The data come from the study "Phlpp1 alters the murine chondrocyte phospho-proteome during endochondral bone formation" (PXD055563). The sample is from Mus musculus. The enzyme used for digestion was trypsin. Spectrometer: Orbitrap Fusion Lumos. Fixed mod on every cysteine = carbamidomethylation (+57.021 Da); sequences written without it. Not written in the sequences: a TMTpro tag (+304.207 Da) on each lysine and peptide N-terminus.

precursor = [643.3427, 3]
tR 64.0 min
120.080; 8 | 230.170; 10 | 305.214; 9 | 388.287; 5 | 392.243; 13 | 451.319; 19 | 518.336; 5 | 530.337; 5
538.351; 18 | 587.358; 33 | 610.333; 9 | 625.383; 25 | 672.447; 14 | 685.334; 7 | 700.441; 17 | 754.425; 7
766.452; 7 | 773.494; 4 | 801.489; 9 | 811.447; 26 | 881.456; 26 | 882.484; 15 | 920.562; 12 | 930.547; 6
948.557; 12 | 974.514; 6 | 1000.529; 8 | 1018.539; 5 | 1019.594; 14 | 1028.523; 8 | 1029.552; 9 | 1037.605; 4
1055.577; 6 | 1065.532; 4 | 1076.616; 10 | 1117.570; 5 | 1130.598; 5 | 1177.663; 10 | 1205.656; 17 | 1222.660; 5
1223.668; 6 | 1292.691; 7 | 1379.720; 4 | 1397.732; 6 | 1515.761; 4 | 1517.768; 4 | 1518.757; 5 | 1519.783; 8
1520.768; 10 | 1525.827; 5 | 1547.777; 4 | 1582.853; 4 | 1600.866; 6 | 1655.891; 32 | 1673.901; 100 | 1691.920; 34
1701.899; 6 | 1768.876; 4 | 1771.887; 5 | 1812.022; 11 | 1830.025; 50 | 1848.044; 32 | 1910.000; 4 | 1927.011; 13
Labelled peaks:
y1 +K 451.319
y2 +S 538.351
y3 +S 625.383
y4 +E 754.425
y5 +G 811.447
y6 +A 882.484
y7 +F 1029.552
y8 +T 1130.598
b2 +RG 518.336
b3 +S(+79.97) 685.334
b7 1117.570
b3-H3PO4 587.358
b4-H3PO4 700.441
b5-H3PO4 801.489
b5-H2O 881.456
b6-H3PO4 948.557
b6-H2O 1028.523
b7-H3PO4 1019.594
b8-H3PO4 1076.616
b9-H3PO4 1205.656
b10-H3PO4 1292.691
b11-H3PO4 1379.720
immonium F 120.080
whole tag 305.214
Suggested sequence: RGS(+79.97)LTFAGESSK 0.99
Modified residues: phosphorylation on S3
Chemical formula: C68[13C]14H137N18[15N]4O28P
Monoisotopic mass: 1927.0061 Da
Precursor error: +0.1 ppm
Protein: Protein FAM83H (Fam83h, Q148V8)
Taxon: Mus musculus
Measured neutral mass: 1927.006 Da
Order taken from the database: R1-G2